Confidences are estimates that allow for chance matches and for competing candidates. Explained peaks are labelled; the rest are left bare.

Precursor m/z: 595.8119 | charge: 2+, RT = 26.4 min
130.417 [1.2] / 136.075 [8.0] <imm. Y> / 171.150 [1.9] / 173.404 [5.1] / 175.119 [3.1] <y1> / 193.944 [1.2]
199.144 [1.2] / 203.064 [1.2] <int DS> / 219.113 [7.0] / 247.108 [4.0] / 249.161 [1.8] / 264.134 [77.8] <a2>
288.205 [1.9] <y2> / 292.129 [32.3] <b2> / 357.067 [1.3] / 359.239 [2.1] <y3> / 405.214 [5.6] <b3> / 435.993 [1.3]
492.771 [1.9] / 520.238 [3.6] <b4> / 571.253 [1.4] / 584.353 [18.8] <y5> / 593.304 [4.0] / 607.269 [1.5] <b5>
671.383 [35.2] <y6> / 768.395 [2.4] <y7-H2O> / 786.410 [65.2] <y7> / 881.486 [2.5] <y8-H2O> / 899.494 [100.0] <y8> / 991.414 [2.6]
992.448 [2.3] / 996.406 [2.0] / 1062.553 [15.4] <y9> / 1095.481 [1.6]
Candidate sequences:
#1 [Carbamidomethyl]-AYLDSPQAIR: 80%

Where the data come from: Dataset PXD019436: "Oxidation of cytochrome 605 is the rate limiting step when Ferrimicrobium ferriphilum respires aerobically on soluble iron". Sampled organism(s): Ferrimicrobium acidiphilum DSM 19497. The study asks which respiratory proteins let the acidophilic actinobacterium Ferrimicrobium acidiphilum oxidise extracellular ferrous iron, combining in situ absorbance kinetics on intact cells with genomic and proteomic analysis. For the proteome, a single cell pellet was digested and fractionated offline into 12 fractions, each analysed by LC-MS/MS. Sample conditions: strain: DSM 19497; material: cells. Proteins were digested with trypsin. Which instrument and fragmentation? Orbitrap Fusion and HCD.